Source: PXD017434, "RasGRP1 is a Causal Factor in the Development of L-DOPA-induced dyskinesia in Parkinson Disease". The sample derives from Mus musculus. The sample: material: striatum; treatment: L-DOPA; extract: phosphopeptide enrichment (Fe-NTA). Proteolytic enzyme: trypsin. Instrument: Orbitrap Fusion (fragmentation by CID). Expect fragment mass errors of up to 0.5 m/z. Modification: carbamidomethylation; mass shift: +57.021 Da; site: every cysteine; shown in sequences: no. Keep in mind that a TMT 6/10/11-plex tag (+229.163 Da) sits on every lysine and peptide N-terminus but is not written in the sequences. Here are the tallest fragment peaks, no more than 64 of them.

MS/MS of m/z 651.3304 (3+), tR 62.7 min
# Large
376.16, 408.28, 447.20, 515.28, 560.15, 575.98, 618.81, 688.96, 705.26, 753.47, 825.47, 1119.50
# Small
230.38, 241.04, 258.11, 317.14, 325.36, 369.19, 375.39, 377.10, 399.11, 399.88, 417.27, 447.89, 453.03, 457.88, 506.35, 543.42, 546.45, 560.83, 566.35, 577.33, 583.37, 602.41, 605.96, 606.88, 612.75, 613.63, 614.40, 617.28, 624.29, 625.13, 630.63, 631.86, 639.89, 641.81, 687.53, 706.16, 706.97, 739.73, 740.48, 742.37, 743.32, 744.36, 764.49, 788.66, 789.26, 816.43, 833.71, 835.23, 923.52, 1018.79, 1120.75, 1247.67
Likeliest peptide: SPEAQT(ph)PVQEEAK
Confidence: 0.99
Formula: C75[13C]8H137N18[15N]2O31P; Share of listed intensity explained: 69%; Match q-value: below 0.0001; Protein's organism: Mus musculus; Residues the ladder does not order: P2-E3, P7-V8
Peak labels: b1 at 317.14, y1 at 376.16, y1 isotope at 377.10, y5++ at 417.27, y2 at 447.20, y7++ or a3 at 515.28, b3 at 543.42, b8++ at 560.15, y8++ at 605.96, b4 at 614.40, prec-H3PO4+++ at 618.81, b9++ at 624.29, b10-H3PO4++ at 639.89, b10++ at 688.96, y4 or y10++ at 705.26, b12-H3PO4++ at 739.73, b5 at 742.37, b5 isotope at 743.32, b11++ at 753.47, b12++ at 788.66, y5-NH3 at 816.43, b6-H3PO4 at 825.47, b6 at 923.52, b8 at 1119.50, b9 at 1247.67